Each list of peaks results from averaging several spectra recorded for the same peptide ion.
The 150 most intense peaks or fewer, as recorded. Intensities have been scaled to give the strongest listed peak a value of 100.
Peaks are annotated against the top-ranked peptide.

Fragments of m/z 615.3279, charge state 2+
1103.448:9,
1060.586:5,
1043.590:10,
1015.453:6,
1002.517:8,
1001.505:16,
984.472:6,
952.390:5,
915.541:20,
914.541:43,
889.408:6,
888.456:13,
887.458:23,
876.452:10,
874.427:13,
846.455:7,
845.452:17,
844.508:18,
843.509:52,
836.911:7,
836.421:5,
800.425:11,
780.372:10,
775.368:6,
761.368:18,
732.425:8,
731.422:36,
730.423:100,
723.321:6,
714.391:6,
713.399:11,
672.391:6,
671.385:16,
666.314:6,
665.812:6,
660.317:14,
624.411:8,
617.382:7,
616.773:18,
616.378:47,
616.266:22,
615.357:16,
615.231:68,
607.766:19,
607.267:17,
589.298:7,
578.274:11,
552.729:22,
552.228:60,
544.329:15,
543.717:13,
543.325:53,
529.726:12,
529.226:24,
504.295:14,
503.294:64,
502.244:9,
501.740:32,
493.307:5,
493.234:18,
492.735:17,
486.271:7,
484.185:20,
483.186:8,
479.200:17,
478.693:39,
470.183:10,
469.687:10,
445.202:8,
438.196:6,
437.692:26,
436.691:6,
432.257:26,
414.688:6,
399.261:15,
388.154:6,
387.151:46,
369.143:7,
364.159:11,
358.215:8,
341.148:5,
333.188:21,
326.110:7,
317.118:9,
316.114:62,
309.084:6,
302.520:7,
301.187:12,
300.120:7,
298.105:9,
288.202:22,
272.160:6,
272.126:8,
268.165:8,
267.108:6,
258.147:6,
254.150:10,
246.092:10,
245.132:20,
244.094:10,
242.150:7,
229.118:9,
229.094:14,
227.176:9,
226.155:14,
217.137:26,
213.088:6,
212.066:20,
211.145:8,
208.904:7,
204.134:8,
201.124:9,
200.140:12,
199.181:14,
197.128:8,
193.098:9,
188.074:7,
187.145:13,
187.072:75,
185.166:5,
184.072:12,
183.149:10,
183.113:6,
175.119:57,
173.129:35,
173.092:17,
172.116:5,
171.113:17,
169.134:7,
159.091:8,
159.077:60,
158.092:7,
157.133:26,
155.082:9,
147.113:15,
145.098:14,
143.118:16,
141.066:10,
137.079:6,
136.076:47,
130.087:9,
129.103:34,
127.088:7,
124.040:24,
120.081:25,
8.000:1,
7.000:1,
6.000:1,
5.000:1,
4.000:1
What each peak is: 158.092 [y1-NH3], 159.077 [a2], 175.119 [y1], 187.072 [b2], 188.074 [b2 13C], 242.150 [internal-IAG], 258.147 [internal-GSL], 272.126 [internal-AEA], 288.202 [y2], 298.105 [b3-H2O], 316.114 [b3], 317.118 [b3 13C], 369.143 [b4-H2O], 387.151 [b4], 388.154 [b4 13C], 432.257 [y4], 486.271 [y5-NH3], 503.294 [y5], 504.295 [y5 13C], 713.399 [y7-NH3], 714.391 [y7-NH3 13C], 730.423 [y7], 731.422 [y7 13C], 732.425 [y7 13C2], 843.509 [y8], 844.508 [y8 13C], 914.541 [y9], 915.541 [y9 13C], 1043.590 [y10]
Putative peptide: DAEAINIAGSLR - 0.99
PTMs: none
Elemental formula: C51H88N16O19
Calculated monoisotopic mass: 1228.6412 Da
Explained intensity: 33%
Cleavages seen: 8 of 11
Taxon: Escherichia coli
Stretches of unproven order: D1-A2, N6-I7, G9-S10

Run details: Sample organism: Escherichia coli. Fragmentation was done with HCD.